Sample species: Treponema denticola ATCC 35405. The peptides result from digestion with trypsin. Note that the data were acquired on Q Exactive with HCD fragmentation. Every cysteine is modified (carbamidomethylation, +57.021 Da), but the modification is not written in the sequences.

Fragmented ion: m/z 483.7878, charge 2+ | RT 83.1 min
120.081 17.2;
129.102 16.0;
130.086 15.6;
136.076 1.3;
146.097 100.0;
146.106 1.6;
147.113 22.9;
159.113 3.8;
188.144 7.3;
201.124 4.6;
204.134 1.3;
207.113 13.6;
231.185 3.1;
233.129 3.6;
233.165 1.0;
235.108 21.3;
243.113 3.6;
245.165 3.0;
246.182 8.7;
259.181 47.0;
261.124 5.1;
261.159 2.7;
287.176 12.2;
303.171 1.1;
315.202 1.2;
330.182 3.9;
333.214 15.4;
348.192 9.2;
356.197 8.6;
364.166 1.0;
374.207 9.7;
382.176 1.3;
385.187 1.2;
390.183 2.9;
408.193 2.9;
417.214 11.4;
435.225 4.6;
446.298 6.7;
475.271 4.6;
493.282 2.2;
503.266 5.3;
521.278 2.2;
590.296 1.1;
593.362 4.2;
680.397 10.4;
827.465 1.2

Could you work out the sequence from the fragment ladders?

The 2+ precursor ion, m/z 483.7878, has neutral mass 965.561 Da.

y ions, from the C-terminus, starting at water plus a proton (19.018):
y1 147.113: +128.095 = K
y2 246.182: +99.069 = V
y3 333.214: +87.032 = S
y4 446.298: +113.084 = L/I
y5 593.362: +147.064 = F
y6 680.397: +87.035 = S
y7 827.465: +147.068 = F
From the last y ion to the intact peptide (MH+): 139.10 = L/I with the terminal +26.02

Beginning at a proton (1.007), read the b ions from the N-terminus:
b? 287.176: +286.169 = residues left unassigned
b? 374.207: +87.031 = S
b? 521.278: +147.071 = F

The match is the peptide [Delta:H(2)C(2)]-IFSFLSVK. Its calculated mass is 965.559 Da. The steps do not tell L from I, so the letters chosen there are not shown by the ladders.

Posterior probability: 90%
Annotation: 120.08 [immonium F], 129.10 [y(1)-H2O+], 130.09 [y(1)-NH3+], 147.11 [y(1)+], 201.12 [internal LS], 207.11 [internal FS-CO], 233.17 [internal FL-CO], 235.11 [internal FS], 246.18 [y(2)+], 259.18 [a(2)+], 261.16 [internal FL], 287.18 [b(2)+], 315.20 [y(3)-H2O+], 330.18 [internal SFL-H2O], 333.21 [y(3)+], 348.19 [internal SFL], 356.20 [b(3)-H2O+], 364.17 [internal FSF-H2O], 374.21 [b(3)+], 382.18 [internal FSF], 435.23 [internal SFLS], 446.30 [y(4)+], 475.27 [prec-NH3++], 493.28 [a(4)+], 503.27 [b(4)-H2O+], 521.28 [b(4)+], 593.36 [y(5)+], 680.40 [y(6)+], 827.47 [y(7)+]